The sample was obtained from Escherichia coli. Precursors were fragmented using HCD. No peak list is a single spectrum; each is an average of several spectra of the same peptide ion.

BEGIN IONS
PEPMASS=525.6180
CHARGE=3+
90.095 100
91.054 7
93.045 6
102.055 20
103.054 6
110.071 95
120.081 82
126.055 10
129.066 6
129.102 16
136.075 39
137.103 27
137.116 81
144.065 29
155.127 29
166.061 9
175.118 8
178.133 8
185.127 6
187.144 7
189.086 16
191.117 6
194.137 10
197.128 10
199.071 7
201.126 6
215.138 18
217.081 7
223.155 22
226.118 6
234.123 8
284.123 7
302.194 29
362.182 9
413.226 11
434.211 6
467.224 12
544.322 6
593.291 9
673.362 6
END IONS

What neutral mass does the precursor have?
Applying (m/z − 1.00728) × 3 yields 1573.832 Da.

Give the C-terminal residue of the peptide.
Lysine, symbol K.

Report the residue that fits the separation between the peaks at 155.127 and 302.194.
A gap of 147.067 fits phenylalanine (F), residue mass 147.068.

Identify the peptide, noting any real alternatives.
DTLHLEGK[Label:13C(6)15N(2)]ELEFK[Label:13C(6)15N(2)] [99%]

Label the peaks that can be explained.
155.13: y1, 302.19: y2, 544.32: y4, 673.36: y5, 217.08: b2, 467.22: b4, 137.12: y1-H2O, 413.23: y3-H2O, 199.07: b2-H2O, 189.09: a2, 102.06: E immonium, 110.07: H immonium, 120.08: F immonium

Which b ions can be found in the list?
b2 and b4.

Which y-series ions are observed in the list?
y1, y2, y4 and y5.

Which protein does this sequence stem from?
Small ribosomal subunit protein bS1 (rpsA, P0AG67), residues 143 to 155.

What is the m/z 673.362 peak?
For m/z 673.362, the assignment is y5: the last 5 residues (ELEFK), charge 1+.